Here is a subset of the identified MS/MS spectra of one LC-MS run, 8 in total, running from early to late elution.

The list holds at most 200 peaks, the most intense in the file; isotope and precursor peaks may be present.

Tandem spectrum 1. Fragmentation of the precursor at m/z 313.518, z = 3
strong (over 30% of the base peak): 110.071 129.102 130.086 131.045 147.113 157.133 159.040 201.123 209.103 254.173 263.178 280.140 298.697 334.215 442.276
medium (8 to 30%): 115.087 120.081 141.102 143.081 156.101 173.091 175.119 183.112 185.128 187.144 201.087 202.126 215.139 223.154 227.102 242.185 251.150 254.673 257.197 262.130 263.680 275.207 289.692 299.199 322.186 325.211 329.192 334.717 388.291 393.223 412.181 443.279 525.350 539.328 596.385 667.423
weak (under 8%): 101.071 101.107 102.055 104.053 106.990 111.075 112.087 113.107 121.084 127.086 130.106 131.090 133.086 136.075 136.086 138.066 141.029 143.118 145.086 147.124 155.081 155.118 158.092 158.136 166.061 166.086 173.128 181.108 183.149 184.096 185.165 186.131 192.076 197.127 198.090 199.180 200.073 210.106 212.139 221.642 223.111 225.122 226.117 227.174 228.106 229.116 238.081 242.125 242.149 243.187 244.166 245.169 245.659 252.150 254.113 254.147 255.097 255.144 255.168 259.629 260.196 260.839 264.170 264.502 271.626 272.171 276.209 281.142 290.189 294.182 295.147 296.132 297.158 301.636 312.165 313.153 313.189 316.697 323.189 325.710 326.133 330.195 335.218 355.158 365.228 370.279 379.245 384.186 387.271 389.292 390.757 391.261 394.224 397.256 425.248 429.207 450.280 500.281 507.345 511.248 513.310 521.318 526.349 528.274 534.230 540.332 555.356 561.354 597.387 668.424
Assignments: y1 = 147.11, y2 = 275.21, y3 = 388.29, y4 = 525.35, y4++ = 263.18, y5 = 596.39, y5++ = 298.70, y6 = 667.42, y6++ = 334.22, y7++ = 390.76, y7+++ = 260.84, b1 = 159.04, y1-H2O = 129.10, y1-NH3 = 130.09, y2-H2O = 257.20, y3-H2O = 370.28, b2-H2O = 254.11, a1 = 131.05, internal AAH = 280.14, internal AHI = 322.19, internal HIK = 379.25, internal IAAH = 393.22, internal AHIK = 450.28, imm K = 101.11, imm H = 110.07, imm H 13C = 111.08, y1-H2O 13C = 130.11, y1-NH3 13C = 131.09, y4++ 13C = 263.68, y2 13C = 276.21, internal AAH 13C = 281.14, y5++ 13C = 299.20, internal AHI 13C = 323.19, y6++ 13C = 334.72, y6++ 13C2 = 335.22, y3 13C = 389.29, y7++ 13C = 391.26, internal IAAH 13C = 394.22, y4 13C = 526.35, y5 13C = 597.39, y6 13C = 668.42
Candidate sequences:
* [+43.0058]-DIAAHIKK | secure
PTMs: carbamylation on the N-terminus
Backbone bonds with an ion: 7 of 7

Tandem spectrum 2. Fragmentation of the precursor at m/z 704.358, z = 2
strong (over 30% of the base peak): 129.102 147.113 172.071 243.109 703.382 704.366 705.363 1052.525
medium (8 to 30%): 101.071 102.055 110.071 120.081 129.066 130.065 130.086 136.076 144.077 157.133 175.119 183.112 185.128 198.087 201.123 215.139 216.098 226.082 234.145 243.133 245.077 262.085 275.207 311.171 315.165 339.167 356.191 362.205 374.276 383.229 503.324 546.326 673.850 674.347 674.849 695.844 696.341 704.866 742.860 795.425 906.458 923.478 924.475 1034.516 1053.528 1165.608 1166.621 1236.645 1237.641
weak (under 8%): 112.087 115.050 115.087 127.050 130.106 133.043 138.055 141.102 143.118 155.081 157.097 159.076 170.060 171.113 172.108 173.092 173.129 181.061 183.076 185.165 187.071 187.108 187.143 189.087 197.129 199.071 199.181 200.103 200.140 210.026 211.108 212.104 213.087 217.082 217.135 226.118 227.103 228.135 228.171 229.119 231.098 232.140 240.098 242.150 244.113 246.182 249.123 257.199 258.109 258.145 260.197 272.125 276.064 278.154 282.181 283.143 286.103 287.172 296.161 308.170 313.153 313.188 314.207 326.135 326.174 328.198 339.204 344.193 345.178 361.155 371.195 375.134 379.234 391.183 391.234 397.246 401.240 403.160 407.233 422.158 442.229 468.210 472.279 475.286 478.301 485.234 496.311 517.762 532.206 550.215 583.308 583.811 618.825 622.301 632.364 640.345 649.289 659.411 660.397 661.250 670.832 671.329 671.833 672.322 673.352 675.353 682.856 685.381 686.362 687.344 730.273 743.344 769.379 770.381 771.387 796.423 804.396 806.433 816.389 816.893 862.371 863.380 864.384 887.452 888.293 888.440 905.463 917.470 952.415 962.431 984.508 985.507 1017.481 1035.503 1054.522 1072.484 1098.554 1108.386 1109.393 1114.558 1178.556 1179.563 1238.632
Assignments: y1 = 147.11, y2 = 275.21, y3 = 374.28, y4 = 503.32, y5 = 632.36, y6 = 795.43, y7 = 923.48, y8 = 1052.53, y9 = 1165.61, y9++ = 583.31, y10 = 1236.65, y10++ = 618.83, b1 = 172.07, b2 = 243.11, b3 = 356.19, b4 = 485.23, y1-H2O = 129.10, y1-NH3 = 130.09, y2-H2O = 257.20, y5-NH3++ = 308.17, y7-H2O = 905.46, y7-NH3 = 906.46, y8-H2O = 1034.52, y8-NH3 = 1035.50, y8-H2O++ = 517.76, b2-NH3 = 226.08, b3-NH3 = 339.17, b4-NH3 = 468.21, b10-H2O++ = 622.30, a1 = 144.08, a3 = 328.20, p-NH3++ = 695.84, internal AL-CO = 157.13, internal AL = 185.13, internal EV-CO = 201.12, internal EV-H2O = 211.11, internal LE-CO = 215.14, internal VK = 228.17, internal EV = 229.12, internal EQ-H2O = 240.10, internal LE = 243.13, internal EQ = 258.11, internal YEE = 422.16, internal ALEQ = 442.23, internal EQYE = 550.22, imm Q = 101.07, imm E = 102.06, imm Y = 136.08, y1-H2O 13C = 130.11, b2 13C = 244.11, y9++ 13C = 583.81, p-NH3++ 13C = 696.34, y6 13C = 796.42, y7 13C = 924.48, y8 13C = 1053.53, y9 13C = 1166.62, y10 13C = 1237.64
Candidate sequences:
* [+43.0058]-QALEQYEEVKK | secure
PTMs: carbamylation on the N-terminus
Backbone bonds with an ion: 10 of 10

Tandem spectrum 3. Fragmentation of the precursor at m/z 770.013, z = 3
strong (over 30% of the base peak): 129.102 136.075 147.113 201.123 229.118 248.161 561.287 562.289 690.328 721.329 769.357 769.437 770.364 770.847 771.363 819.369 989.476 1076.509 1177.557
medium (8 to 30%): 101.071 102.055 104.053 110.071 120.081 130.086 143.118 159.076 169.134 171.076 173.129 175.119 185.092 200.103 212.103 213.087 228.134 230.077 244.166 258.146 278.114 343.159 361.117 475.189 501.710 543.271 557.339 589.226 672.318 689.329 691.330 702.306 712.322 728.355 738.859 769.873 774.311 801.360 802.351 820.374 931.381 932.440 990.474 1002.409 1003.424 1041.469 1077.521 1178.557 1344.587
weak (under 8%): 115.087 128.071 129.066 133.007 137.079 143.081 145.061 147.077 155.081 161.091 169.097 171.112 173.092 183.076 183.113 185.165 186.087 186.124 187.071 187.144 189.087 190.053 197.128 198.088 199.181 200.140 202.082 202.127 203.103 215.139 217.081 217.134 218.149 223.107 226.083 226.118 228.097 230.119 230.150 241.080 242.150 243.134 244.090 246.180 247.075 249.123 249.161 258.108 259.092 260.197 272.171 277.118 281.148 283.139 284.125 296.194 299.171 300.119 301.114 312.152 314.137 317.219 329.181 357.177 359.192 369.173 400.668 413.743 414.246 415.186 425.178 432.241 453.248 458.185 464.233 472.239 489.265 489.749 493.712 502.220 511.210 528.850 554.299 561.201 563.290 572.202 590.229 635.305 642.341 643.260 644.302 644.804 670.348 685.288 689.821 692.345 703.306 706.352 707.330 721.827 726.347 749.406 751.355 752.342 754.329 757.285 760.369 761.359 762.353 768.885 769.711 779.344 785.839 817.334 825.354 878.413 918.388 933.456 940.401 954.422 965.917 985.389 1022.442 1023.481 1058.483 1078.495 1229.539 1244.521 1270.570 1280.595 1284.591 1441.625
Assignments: y1 = 147.11, y2 = 248.16, y4 = 464.23, y5 = 561.29, y5++ = 281.15, y6 = 690.33, y7 = 819.37, y9 = 989.48, y10 = 1076.51, y11 = 1177.56, b2 = 229.12, b4 = 475.19, b5 = 589.23, b6 = 702.31, b7 = 817.33, b8 = 931.38, b9 = 1002.41, y1-H2O = 129.10, y1-NH3 = 130.09, y2-H2O = 230.15, y3-H2O = 359.19, y5-H2O = 543.27, y6-H2O = 672.32, y7-H2O = 801.36, y7-NH3 = 802.35, y12-H2O++ = 644.30, y18-NH3++ = 965.92, b5-NH3 = 572.20, b6-NH3 = 685.29, b9-NH3 = 985.39, a2 = 201.12, internal GI-CO = 143.12, internal SG = 145.06, internal TS-CO = 161.09, internal TS-H2O = 171.08, internal GI = 171.11, internal PS = 185.09, internal NA = 186.09, internal TS = 189.09, internal AQ = 200.10, internal NL-CO = 200.14, internal DN-CO = 202.08, internal IE-CO = 215.14, internal SE = 217.08, internal NL = 228.13, internal DN = 230.08, internal EE-H2O = 241.08, internal IE = 243.13, internal MD = 247.08, internal SGI = 258.15, internal EE = 259.09, internal DNA = 301.11, internal DNL = 343.16, internal MDN = 361.12, internal DNLD = 458.19, imm Q = 101.07, imm E = 102.06, imm M = 104.05, a2 13C = 202.13, b2 13C = 230.12, y2 13C = 249.16, y5 13C = 562.29, y5 13C2 = 563.29, b5 13C = 590.23, y12-H2O++ 13C = 644.80, y6 13C = 691.33, b6 13C = 703.31, y7 13C = 820.37, y9 13C = 990.47, y10 13C = 1077.52, y11 13C = 1178.56
Candidate sequences:
* VEMDNLDNAQTSGIEEPSETK selected as M+1 | probable
PTMs: none
Backbone bonds with an ion: 16 of 20

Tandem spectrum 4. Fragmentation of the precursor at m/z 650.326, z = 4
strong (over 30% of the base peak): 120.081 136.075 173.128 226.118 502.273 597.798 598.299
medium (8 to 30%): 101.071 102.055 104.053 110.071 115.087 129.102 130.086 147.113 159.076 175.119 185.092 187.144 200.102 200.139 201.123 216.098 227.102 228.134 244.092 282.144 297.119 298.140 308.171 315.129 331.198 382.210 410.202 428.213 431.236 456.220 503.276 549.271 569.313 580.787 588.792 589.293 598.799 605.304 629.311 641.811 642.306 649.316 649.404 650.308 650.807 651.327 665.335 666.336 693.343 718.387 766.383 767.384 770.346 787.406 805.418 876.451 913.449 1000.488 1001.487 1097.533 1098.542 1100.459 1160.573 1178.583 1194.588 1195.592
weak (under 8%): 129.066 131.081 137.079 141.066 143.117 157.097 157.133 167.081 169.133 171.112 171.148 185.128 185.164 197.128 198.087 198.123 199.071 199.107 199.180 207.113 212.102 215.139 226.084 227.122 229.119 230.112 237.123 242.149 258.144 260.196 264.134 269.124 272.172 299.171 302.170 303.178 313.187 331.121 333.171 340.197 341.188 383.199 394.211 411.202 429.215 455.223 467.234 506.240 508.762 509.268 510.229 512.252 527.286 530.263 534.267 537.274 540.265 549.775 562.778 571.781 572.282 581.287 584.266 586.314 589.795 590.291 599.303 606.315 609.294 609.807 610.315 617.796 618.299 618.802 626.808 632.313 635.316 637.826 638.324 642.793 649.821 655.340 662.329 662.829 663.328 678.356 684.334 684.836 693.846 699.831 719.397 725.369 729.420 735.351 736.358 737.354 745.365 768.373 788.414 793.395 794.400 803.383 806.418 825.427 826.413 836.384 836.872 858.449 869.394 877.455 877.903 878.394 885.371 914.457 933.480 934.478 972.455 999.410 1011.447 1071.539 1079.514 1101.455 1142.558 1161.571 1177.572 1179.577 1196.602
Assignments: y1 = 175.12, y2 = 303.18, y3 = 431.24, y4 = 502.27, y5 = 665.34, y5++ = 333.17, y6 = 766.38, y7 = 913.45, y8 = 1000.49, y9 = 1097.53, y9++ = 549.27, y10 = 1194.59, y10++ = 597.80, b2 = 171.11, b3 = 308.17, b5 = 534.27, b6 = 605.30, b7 = 718.39, b8 = 805.42, b9 = 876.45, b10 = 933.48, b13 = 1178.58, b14++ = 638.32, y9-H2O = 1079.51, y9-H2O++ = 540.27, y10-NH3 = 1177.57, y10-H2O++ = 588.79, b8-H2O = 787.41, b8-H2O++ = 394.21, b9-H2O = 858.45, b11-H2O++ = 508.76, b12-H2O++ = 537.27, b13-H2O = 1160.57, b13-H2O++ = 580.79, b14-H2O++ = 629.31, b15-H2O++ = 693.34, a2 = 143.12, internal AG = 129.07, internal SA-CO = 131.08, internal SA-H2O = 141.07, internal SP-CO = 157.10, internal AL-CO = 157.13, internal SA = 159.08, internal SP-H2O = 167.08, internal LS-CO = 173.13, internal SP = 185.09, internal AL = 185.13, internal SAG-H2O = 198.09, internal PQ-CO = 198.12, internal PE-CO = 199.11, internal AQ = 200.10, internal LS = 201.12, internal AGT-H2O = 212.10, internal SAG = 216.10, internal PQ = 226.12, internal PE = 227.10, internal AGT = 230.11, internal PPS-H2O = 264.13, internal PPS = 282.14, internal PEA = 298.14, internal SPQP = 410.20, internal PPSF = 429.22, internal PPSFT = 530.26, imm Q = 101.07, imm E = 102.06, imm H = 110.07, imm F = 120.08, imm Y = 136.08, imm Y 13C = 137.08, internal PQ 13C = 227.12, internal SPQP 13C = 411.20, y4 13C = 503.28, b11-H2O++ 13C = 509.27, y9++ 13C = 549.78, b13-H2O++ 13C = 581.29, y10-H2O++ 13C = 589.29, y10-H2O++ 13C2 = 589.80, y10-H2O++ 13C3 = 590.29, y10++ 13C = 598.30, y10++ 13C2 = 598.80, y10++ 13C3 = 599.30, y5 13C = 666.34, b15-H2O++ 13C = 693.85, y6 13C = 767.38, b8-H2O 13C = 788.41, b8 13C = 806.42, b9 13C = 877.46, y7 13C = 914.46, b10 13C = 934.48, y8 13C = 1001.49, y9 13C = 1098.54, b13-H2O 13C = 1161.57, b13 13C = 1179.58, y10 13C = 1195.59, y10 13C2 = 1196.60
Candidate sequences:
* LGHPEALSAGTGSPQPPSFTYAQQR selected as M+1 | probable
PTMs: none
Backbone bonds with an ion: 20 of 24

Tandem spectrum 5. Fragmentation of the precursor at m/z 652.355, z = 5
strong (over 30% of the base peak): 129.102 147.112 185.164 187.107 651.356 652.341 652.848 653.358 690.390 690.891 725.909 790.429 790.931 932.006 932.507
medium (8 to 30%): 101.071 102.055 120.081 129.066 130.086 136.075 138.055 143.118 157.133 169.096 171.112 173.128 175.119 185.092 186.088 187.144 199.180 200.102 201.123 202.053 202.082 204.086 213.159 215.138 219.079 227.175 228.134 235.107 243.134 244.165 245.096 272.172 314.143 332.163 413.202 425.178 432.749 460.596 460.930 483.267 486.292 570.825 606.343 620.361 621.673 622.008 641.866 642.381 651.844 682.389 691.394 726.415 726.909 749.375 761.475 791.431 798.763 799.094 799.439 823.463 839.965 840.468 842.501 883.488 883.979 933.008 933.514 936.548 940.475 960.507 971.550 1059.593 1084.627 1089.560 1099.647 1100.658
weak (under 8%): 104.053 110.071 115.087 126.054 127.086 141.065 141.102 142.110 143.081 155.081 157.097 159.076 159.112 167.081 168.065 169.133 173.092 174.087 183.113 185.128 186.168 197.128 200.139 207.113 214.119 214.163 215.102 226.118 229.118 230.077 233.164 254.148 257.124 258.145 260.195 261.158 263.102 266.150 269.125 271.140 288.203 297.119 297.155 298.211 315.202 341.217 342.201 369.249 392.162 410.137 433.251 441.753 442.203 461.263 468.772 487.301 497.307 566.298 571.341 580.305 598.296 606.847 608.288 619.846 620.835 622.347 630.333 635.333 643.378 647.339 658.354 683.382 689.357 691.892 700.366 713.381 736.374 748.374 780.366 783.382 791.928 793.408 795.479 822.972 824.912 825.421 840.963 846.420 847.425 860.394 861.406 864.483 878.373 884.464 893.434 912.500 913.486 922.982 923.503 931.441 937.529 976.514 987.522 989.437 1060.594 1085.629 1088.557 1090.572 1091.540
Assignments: y1 = 175.12, y10++ = 570.83, y11++ = 606.34, y12++ = 641.87, y13++ = 690.39, y13+++ = 460.60, y14++ = 725.91, y16++ = 839.97, y17++ = 883.49, y18++ = 932.01, y18+++ = 621.67, b2 = 227.18, b3 = 298.21, b4 = 369.25, b5 = 497.31, b7 = 682.39, b8 = 795.48, y19-NH3++ = 987.52, a2 = 199.18, internal GGA = 186.09, internal AQG = 257.12, internal AAQ = 271.14, internal AQP = 297.16, internal QGQ = 314.14, internal PSVE = 413.20, imm Q = 101.07, imm E = 102.06, y13+++ 13C = 460.93, y13+++ 13C2 = 461.26, y11++ 13C = 606.85, y18+++ 13C = 622.01, y18+++ 13C2 = 622.35, y13++ 13C = 690.89, y13++ 13C2 = 691.39, y13++ 13C3 = 691.89, y14++ 13C = 726.42, y16++ 13C = 840.47, y16++ 13C2 = 840.96, y18++ 13C = 932.51, y18++ 13C2 = 933.01, y18++ 13C3 = 933.51
Candidate sequences:
* ILAAQGQLSAQGGAQPSVEAPAAPRPTATQLTR selected as M+1 | probable
PTMs: none
Backbone bonds with an ion: 15 of 32

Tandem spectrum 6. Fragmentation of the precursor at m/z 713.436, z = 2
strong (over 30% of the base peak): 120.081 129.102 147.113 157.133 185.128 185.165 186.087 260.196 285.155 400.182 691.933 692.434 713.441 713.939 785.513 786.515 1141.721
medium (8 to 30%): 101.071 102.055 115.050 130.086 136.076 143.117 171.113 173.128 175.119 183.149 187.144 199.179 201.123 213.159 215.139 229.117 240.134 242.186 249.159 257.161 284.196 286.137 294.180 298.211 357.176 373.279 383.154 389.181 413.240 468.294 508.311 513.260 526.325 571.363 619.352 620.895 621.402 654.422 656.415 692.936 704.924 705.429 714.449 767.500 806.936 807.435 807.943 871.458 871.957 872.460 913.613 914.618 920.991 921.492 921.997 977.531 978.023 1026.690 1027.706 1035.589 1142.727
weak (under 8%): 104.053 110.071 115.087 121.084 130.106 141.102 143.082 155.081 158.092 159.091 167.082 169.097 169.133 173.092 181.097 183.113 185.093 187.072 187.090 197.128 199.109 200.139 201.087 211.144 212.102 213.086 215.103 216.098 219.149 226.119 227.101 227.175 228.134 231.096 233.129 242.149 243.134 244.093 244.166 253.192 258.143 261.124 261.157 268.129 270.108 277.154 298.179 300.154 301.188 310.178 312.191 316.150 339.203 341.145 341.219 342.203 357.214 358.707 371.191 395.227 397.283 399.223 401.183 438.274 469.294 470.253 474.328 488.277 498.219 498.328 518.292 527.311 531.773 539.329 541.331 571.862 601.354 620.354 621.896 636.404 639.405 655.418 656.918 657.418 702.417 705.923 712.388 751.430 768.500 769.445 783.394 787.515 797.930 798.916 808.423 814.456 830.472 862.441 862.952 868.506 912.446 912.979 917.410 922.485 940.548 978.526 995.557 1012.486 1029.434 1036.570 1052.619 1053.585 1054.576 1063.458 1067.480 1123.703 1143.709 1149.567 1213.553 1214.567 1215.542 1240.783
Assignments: y1 = 147.11, y2 = 260.20, y3 = 373.28, y4 = 474.33, y7 = 785.51, y8 = 913.61, y9 = 1026.69, y10 = 1141.72, y10++ = 571.36, y11 = 1240.78, y11++ = 620.90, y12++ = 656.42, b1 = 115.05, b2 = 186.09, b3 = 285.16, b4 = 400.18, b10 = 1053.59, y1-H2O = 129.10, y1-NH3 = 130.09, y2-H2O = 242.19, y7-H2O = 767.50, y10-H2O = 1123.70, b10-H2O = 1035.59, b10-NH3 = 1036.57, b10-H2O++ = 518.29, a2 = 158.09, a3 = 257.16, p-NH3++ = 704.92, p++ = 713.44, internal AV-CO = 143.12, internal AV = 171.11, internal PT-H2O = 181.10, internal TL-CO = 187.14, internal TL-H2O = 197.13, internal PT = 199.11, internal II-CO = 199.18, internal DL-CO = 201.12, internal VD = 215.10, internal TL = 215.14, internal II = 227.18, internal DL = 229.12, internal AVD = 286.14, internal PTL-H2O = 294.18, internal PTL = 312.19, internal DLK = 357.21, internal AVDL = 399.22, internal PTLT = 413.24, internal PTLTI = 526.33, internal PTLTII = 639.41, y1-H2O 13C = 130.11, b2 13C = 187.09, b4 13C = 401.18, y10++ 13C = 571.86, y11++ 13C = 621.40, y12++ 13C = 656.92, y12++ 13C2 = 657.42, p-NH3++ 13C = 705.43, p++ 13C = 713.94, y7-H2O 13C = 768.50, y7 13C = 786.52, y7 13C2 = 787.52, y8 13C = 914.62, y10 13C = 1142.73
Candidate sequences:
* [+43.0058]-AAVDLKPTLTIIK | secure
PTMs: carbamylation on the N-terminus
Backbone bonds with an ion: 10 of 12

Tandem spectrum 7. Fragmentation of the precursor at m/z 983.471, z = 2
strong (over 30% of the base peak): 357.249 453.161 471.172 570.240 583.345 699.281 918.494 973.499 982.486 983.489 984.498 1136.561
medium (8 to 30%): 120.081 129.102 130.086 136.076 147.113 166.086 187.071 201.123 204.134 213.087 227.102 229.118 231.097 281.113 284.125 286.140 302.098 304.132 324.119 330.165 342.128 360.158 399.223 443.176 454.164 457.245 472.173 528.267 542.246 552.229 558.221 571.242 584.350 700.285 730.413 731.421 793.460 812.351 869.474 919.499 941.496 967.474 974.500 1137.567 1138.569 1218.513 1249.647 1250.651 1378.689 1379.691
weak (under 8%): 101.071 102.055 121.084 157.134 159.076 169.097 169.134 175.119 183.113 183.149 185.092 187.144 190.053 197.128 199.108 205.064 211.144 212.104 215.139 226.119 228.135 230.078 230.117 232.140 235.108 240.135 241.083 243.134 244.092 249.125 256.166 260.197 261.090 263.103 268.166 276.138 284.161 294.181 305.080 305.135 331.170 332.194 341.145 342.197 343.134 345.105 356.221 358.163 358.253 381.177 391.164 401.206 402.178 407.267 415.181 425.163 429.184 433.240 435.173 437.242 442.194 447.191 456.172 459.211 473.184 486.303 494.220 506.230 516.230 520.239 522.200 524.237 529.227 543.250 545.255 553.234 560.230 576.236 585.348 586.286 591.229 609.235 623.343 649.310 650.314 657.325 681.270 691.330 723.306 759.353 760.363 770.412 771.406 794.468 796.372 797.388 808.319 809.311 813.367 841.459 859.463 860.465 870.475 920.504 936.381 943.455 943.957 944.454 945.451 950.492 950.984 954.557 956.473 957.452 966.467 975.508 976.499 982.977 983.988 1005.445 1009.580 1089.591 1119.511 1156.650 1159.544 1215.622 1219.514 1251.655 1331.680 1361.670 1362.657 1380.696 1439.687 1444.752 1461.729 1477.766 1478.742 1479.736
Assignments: y1 = 147.11, y2 = 260.20, y3 = 357.25, y5 = 583.35, y6 = 730.41, y7 = 859.46, y8 = 973.50, y9 = 1136.56, y10 = 1249.65, y11 = 1378.69, y12 = 1477.77, y1-H2O = 129.10, y1-NH3 = 130.09, y8-NH3 = 956.47, y11-NH3 = 1361.67, b2-H2O = 241.08, b3-H2O = 342.13, b4-H2O = 471.17, b5-H2O = 570.24, b6-H2O = 699.28, b10-H2O = 1218.51, a1 = 102.06, a2 = 231.10, internal PI-CO = 183.15, internal PE-CO = 199.11, internal EV-CO = 201.12, internal PI = 211.14, internal EL-CO = 215.14, internal PE = 227.10, internal EV = 229.12, internal EL = 243.13, internal NE = 244.09, internal TEV = 330.17, internal EVE = 358.16, internal NEF = 391.16, internal PEPI = 437.24, internal ETEV = 459.21, internal ELYN = 520.24, imm F = 120.08, imm Y = 136.08, imm F 13C = 121.08, internal TEV 13C = 331.17, b3-H2O 13C = 343.13, y3 13C = 358.25, b4-H2O 13C = 472.17, b5-H2O 13C = 571.24, y5 13C = 584.35, y5 13C2 = 585.35, b6-H2O 13C = 700.29, y6 13C = 731.42, y7 13C = 860.47, y8 13C = 974.50, y8 13C2 = 975.51, y9 13C = 1137.57, y9 13C2 = 1138.57, b10-H2O 13C = 1219.51, y10 13C = 1250.65, y10 13C2 = 1251.66, y11 13C = 1379.69, y11 13C2 = 1380.70
Candidate sequences:
* Q[+0.9840]ETEVELYNEFPEPIK | probable
* Q[+0.9840]TEEVELYNEFPEPIK | outside chance
The peaks leave doubt about the order of one residue pair.
PTMs: deamidation on Q1
Backbone bonds with an ion: 11 of 15

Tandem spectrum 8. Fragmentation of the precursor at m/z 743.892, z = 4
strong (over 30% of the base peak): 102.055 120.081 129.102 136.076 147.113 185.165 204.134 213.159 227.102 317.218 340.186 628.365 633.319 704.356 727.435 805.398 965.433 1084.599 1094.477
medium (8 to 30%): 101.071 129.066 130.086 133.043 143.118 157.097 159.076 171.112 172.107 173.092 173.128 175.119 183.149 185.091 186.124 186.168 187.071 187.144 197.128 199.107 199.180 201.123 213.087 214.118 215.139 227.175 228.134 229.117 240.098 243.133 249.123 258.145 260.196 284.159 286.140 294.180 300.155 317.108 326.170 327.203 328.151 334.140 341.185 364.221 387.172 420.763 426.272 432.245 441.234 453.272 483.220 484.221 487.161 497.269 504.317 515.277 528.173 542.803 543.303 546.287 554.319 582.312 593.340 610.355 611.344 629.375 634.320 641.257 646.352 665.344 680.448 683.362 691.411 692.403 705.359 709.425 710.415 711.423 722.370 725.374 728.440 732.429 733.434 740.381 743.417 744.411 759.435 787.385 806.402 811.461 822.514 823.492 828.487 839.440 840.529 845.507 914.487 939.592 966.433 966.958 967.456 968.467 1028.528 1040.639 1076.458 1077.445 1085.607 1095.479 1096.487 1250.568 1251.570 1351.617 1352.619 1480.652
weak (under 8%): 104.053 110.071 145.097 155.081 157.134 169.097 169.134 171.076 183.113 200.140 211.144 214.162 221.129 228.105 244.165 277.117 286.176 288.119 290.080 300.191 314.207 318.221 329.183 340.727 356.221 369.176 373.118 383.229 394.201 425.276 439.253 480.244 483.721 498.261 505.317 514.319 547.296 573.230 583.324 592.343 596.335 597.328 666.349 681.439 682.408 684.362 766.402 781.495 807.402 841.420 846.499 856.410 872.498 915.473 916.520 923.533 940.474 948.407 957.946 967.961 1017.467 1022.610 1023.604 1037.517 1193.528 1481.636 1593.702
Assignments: y1 = 147.11, y2 = 204.13, y3 = 317.22, y4 = 432.25, y5 = 546.29, y6 = 633.32, y7 = 704.36, y8 = 805.40, y9 = 965.43, y9++ = 483.22, y10 = 1094.48, y12 = 1250.57, y13 = 1351.62, y14 = 1480.65, y18++ = 966.96, b2 = 213.16, b3 = 300.19, b5 = 514.32, b6 = 628.37, b7 = 727.44, b9 = 939.59, b10 = 1040.64, y1-H2O = 129.10, y1-NH3 = 130.09, y2-H2O = 186.12, y8-H2O++ = 394.20, y9-NH3 = 948.41, y10-H2O = 1076.46, y10-NH3 = 1077.45, b4-H2O = 383.23, b6-H2O = 610.36, b6-NH3 = 611.34, b7-H2O = 709.43, b8-H2O = 822.51, b8-NH3 = 823.49, b10-NH3 = 1023.60, a2 = 185.17, internal LG-CO = 143.12, internal TA-CO = 145.10, internal TA-H2O = 155.08, internal GV = 157.10, internal TG = 159.08, internal LG = 171.11, internal TA = 173.09, internal LS-CO = 173.13, internal LS-H2O = 183.11, internal TL-CO = 187.14, internal TL-H2O = 197.13, internal TP = 199.11, internal LL-CO = 199.18, internal LN-CO = 200.14, internal LS = 201.12, internal NV = 214.12, internal TL = 215.14, internal PE = 227.10, internal LL = 227.18, internal LN = 228.13, internal VE = 229.12, internal EL = 243.13, internal TGV = 258.15, internal GVE = 286.14, internal ETG = 288.12, internal EC[+57.0215] = 290.08, internal LVT = 314.21, internal SND = 317.11, internal LNV = 327.20, internal TPE = 328.15, internal TLN = 329.18, internal PEL = 340.19, internal NVLV = 426.27, internal TPEL = 441.23, internal PELL = 453.27, internal PELLE = 582.31, internal PELLET = 683.36, imm E = 102.06, imm C(cam) = 133.04, a2 13C = 186.17, b2 13C = 214.16, internal PE 13C = 228.11, y3 13C = 318.22, y9++ 13C = 483.72, y9++ 13C2 = 484.22, y6 13C = 634.32, internal PELLET 13C = 684.36, y7 13C = 705.36, b7 13C = 728.44, y8 13C = 806.40, y8 13C2 = 807.40, y9 13C = 966.43, y18++ 13C = 967.46, y18++ 13C2 = 967.96, y18++ 13C3 = 968.47, y10 13C = 1095.48, y10 13C2 = 1096.49, y12 13C = 1251.57, y13 13C = 1352.62
Candidate sequences:
* VLSTLNVLVTPELLETGVEC[+57.0215]TASNDLGK | probable
PTMs: carbamidomethylation on C20
Backbone bonds with an ion: 20 of 27

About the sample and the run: The analysed material came from Homo sapiens. Conditions of this sample: material: cell line; strain: TYKNUCP. Proteolysis was carried out with trypsin. The data were collected using HCD fragmentation.